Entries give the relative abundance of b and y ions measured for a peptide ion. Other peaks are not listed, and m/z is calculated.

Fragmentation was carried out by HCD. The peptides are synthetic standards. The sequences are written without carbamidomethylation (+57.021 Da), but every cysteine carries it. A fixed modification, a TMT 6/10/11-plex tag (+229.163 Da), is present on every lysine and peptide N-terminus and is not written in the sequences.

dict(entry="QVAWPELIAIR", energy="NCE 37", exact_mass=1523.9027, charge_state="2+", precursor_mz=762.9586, x=np.array([175.1190, 288.2030, 358.2288, 359.2401, 457.2972, 472.3242, 528.3343, 584.3478, 585.4083, 714.4136, 811.5036, 940.5090, 997.5829, 1053.5930, 1068.6200, 1166.6771, 1167.6885, 1237.7142]), h=np.array([55, 4, 100, 16, 55, 6, 89, 2, 33, 83, 74, 45, 37, 27, 61, 11, 62, 9]), ann=["y1", "y2", "b1", "y3", "b2", "y4", "b3", "y10 2+", "y5", "b4", "y7", "b6", "y8", "b7", "y9", "b8", "y10", "b9"])

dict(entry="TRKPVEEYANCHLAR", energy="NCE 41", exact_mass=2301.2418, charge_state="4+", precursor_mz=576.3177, x=np.array([175.1190, 244.1631, 246.1561, 248.6532, 328.6685, 331.2179, 347.5709, 359.2401, 385.6899, 390.5851, 421.2085, 422.7921, 433.5993, 487.3190, 487.9537, 496.2990, 511.6328, 520.8527, 549.6470, 585.3740, 602.9906, 648.6769, 649.8953, 656.3297, 710.0507, 731.4269, 766.9455, 770.3726, 823.9670, 841.4097, 1004.4731, 1133.5156]), h=np.array([83, 3, 52, 33, 19, 2, 3, 100, 6, 31, 3, 9, 72, 7, 34, 76, 23, 6, 33, 35, 11, 3, 90, 44, 6, 45, 26, 40, 49, 21, 6, 3]), ann=["y1", "b2 2+", "y2", "y4 2+", "y5 2+", "b1", "b5 3+", "y3", "y6 2+", "b6 3+", "y7 2+", "b3 2+", "b7 3+", "b2", "b8 3+", "y4", "b9 3+", "b5 2+", "b10 3+", "b6 2+", "b11 3+", "b12 3+", "b7 2+", "y5", "b14 3+", "b8 2+", "b9 2+", "y6", "b10 2+", "y7", "y8", "y9"])

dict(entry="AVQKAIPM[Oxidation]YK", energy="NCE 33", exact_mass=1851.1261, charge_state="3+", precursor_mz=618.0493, x=np.array([301.2073, 376.2757, 392.2173, 400.2757, 443.2997, 478.8183, 528.3343, 535.3604, 539.3391, 783.4272, 956.6293, 1069.7134]), h=np.array([5, 5, 12, 5, 7, 40, 2, 100, 10, 24, 2, 5]), ann=["b1", "y1", "y4 2+", "b2", "b4 2+", "b5 2+", "b3", "b6 2+", "y2", "y4", "b5", "b6"])